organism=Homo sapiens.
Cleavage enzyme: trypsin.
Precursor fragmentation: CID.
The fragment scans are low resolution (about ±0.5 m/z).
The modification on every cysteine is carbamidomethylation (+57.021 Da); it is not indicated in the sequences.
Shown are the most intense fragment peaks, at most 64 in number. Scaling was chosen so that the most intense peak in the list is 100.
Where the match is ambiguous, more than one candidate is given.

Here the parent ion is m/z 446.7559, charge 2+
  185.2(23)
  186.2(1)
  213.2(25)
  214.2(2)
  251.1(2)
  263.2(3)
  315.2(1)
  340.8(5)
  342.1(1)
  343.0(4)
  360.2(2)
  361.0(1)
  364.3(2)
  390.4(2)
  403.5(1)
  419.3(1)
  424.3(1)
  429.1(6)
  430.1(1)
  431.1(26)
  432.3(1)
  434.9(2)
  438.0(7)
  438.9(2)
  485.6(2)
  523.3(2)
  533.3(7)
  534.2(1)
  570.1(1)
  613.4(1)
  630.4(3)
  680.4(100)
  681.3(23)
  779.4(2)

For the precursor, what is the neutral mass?
In daltons, 891.497, from (m/z − 1.00728) × 2.

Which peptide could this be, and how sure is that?
  LVFNRPF	near certain

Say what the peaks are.
185.2: a2
213.2: b2
263.2: y2
340.8: y5²⁺
360.2: b3
419.3: y3
438.0: precursor-H2O²⁺
533.3: y4
534.2: y4 isotope
630.4: b5
680.4: y5
681.3: y5 isotope

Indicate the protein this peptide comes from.
Plasma serine protease inhibitor (SERPINA5, P05154), residues 382 to 388.

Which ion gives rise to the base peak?
Ion y5 is the peak at m/z 680.4: the last 5 residues (FNRPF), charge 1+.